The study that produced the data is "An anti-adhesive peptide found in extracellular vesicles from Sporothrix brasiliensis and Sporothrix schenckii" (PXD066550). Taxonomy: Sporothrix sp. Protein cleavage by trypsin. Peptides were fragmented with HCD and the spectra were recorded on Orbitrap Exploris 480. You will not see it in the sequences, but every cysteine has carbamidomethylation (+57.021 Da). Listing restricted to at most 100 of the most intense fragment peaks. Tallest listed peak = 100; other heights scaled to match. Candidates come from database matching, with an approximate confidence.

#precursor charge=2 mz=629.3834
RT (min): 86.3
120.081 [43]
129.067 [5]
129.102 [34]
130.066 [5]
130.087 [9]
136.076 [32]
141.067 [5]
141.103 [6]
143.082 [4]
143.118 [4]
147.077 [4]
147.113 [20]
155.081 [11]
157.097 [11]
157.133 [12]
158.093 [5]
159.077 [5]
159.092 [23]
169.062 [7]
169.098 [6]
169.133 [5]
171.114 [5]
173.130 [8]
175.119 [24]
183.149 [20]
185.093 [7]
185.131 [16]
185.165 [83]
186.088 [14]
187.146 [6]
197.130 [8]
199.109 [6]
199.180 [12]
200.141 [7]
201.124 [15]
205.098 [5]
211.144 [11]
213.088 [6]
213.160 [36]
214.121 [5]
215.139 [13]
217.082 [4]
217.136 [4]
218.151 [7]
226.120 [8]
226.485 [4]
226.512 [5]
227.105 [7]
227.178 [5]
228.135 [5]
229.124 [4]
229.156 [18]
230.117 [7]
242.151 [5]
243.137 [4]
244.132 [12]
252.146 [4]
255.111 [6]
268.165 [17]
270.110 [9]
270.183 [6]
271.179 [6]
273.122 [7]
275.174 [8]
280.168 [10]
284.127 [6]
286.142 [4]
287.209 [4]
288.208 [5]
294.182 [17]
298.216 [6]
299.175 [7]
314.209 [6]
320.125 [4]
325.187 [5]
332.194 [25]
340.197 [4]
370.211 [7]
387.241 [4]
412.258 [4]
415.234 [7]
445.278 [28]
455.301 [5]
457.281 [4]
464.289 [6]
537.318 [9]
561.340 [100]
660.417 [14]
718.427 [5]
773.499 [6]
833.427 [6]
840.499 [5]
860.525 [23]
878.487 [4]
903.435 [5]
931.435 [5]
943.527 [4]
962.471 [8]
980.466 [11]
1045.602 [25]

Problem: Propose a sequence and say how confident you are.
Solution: IVGQSLVPGIFK
P(correct): 99%
Lower-ranked matches: none

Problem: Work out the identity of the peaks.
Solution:
m/z 120.081: immonium F
m/z 129.102: y1-H2O
m/z 130.087: y1-NH3
m/z 147.113: y1
m/z 185.165: a2
m/z 213.160: b2
m/z 255.111: GQS-H2O internal
m/z 268.165: PGI internal
m/z 270.183: b3
m/z 273.122: GQS internal
m/z 294.182: y2
m/z 415.234: PGIF internal
m/z 464.289: y4
m/z 561.340: y5
m/z 660.417: y6
m/z 773.499: y7
m/z 860.525: y8
m/z 1045.602: y10

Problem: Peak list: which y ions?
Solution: y1, y2, y4, y5, y6, y7, y8 and y10.

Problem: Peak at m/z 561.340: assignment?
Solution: mz=561.340; ion=y5; description=the last 5 residues (PGIFK), charge 1+